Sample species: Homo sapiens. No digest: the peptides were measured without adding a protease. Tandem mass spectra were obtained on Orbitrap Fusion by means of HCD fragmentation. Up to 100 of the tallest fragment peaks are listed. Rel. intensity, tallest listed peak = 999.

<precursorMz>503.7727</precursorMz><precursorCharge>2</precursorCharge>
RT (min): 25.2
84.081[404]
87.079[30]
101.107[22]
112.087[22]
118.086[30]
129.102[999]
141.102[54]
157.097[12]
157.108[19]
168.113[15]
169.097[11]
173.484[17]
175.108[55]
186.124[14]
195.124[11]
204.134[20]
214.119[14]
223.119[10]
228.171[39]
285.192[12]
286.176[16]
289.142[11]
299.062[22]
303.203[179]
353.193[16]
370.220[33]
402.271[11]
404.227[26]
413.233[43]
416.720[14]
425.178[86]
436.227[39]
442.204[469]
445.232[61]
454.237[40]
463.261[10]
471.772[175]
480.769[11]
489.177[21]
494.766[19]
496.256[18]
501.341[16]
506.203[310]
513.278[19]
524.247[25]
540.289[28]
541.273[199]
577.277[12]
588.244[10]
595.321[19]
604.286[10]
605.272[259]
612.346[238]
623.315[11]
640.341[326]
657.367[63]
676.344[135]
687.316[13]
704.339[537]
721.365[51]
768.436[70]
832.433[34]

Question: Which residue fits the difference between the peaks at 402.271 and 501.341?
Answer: The spacing comes out at 99.070. That corresponds to valine (V), residue mass 99.068.

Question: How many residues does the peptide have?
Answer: A total of 9 residues.

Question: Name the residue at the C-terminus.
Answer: Valine, V.

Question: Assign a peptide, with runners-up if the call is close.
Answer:
1) RM(+15.99)SDVVKGV (very strong)

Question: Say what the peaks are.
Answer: Imm-K-NH3 = 84.081, Imm-K = 101.107, Imm-R-NH3 = 112.087, y1 = 118.086, y2-H2O = 157.097, y2 = 175.108, y3-H2O = 285.192, y3-NH3 = 286.176, y3 = 303.203, y4 = 402.271, b7++ = 416.720, b8-H2O++ = 436.227, b4-CH4SO = 442.204, b8++ = 445.232, precursor-CH4SO++ = 471.772, b4-NH3 = 489.177, precursor-H2O++ = 494.766, y5 = 501.341, b4 = 506.203, b5-CH4SO = 541.273, a5 = 577.277, b5-NH3 = 588.244, b5 = 605.272, b6-CH4SO = 640.341, a6 = 676.344, b6-NH3 = 687.316, b6 = 704.339, b7-CH4SO = 768.436, b7 = 832.433

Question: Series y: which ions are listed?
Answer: y1, y2, y3, y4 and y5.